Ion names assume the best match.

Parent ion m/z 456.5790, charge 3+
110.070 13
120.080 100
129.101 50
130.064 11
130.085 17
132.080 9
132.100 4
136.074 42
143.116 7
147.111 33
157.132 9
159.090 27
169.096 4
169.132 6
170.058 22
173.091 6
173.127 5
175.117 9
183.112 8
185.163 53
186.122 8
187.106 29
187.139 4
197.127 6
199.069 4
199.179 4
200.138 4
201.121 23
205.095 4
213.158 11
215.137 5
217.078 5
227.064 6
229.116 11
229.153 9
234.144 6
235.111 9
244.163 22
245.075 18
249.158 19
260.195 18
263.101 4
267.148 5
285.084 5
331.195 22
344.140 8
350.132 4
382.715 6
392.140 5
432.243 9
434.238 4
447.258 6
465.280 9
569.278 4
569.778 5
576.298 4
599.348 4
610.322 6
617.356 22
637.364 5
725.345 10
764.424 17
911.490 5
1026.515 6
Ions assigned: 120.080 imm F; 185.163 a2; 129.101 y1-H2O; 147.111 y1; 331.195 y3; 617.356 y6; 130.085 y1-NH3; 764.424 y7; 213.158 b2; 432.243 y4; 344.140 int(VED); 1026.515 y9; 234.144 y2; 382.715 y7++; 392.140 int(EDF); 911.490 y8; 569.778 y10-H2O++ isotope; 569.278 y10-H2O++; 434.238 int(FGKT); 599.348 y6-H2O
Top candidate: LVEDFFGKTPSK
Confidence: 0.99
Runners-up: n/a
PTMs: none
Theoretical neutral mass: 1366.7133 Da
Precursor error: +1.4 ppm
Backbone bonds with an ion: 9 of 11
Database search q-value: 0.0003
Neutral mass: 1366.715 Da
Stretches of unproven order: L1-V2, G7-K8

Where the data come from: Conditions of this sample: organism: human gut metagenome; material: feces (ex vivo cultured gut microbiota). For digestion, trypsin was used. These are HCD spectra acquired on Orbitrap Exploris 480.